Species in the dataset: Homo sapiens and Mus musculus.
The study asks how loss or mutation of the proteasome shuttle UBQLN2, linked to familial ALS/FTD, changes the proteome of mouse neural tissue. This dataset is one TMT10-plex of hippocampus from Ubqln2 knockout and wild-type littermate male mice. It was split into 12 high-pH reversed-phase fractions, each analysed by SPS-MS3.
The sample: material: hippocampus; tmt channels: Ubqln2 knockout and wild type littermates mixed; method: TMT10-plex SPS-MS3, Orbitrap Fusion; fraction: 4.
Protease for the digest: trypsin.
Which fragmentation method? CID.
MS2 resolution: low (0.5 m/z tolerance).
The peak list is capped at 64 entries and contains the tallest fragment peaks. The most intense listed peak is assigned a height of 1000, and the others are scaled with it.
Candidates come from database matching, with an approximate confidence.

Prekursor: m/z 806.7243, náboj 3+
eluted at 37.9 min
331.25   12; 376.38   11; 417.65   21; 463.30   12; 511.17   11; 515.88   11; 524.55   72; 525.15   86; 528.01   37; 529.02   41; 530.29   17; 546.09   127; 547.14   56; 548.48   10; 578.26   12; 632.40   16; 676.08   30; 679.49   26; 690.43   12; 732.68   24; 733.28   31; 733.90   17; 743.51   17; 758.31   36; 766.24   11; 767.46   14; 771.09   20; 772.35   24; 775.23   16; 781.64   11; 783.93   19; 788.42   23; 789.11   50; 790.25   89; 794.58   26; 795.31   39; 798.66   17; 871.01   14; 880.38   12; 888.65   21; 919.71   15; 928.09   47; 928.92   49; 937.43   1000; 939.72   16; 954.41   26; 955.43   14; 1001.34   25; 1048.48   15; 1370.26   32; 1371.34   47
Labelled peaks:
679.49	y4
525.15	y8 2+
676.08	y11 2+ +SSQ
733.28	y12 2+ +N
888.65	y15 2+ +PTL
937.43	y16 2+ +P
546.09	b5
954.41	b9
928.09	y16-H2O 2+
528.01	b5-H2O
529.02	b5-NH3
547.14	b5 isotope
955.43	b9 isotope
Top hit: NDTSQPPTLNSSQPANSTDSK[+229.1629]
Conf.: secure, 99%
PTMs: a TMT 6/10/11-plex tag on K21
Elemental formula: C95[13C]4H161N28[15N]O41
Intensity explained: 63%
Bond coverage: 6 of 20
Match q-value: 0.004
Source protein: SH3 and multiple ankyrin repeat domains protein 2 (Shank2, Q80Z38)
Location: 1068-1088
Organism: Mus musculus
Neutral mass: 2417.151 Da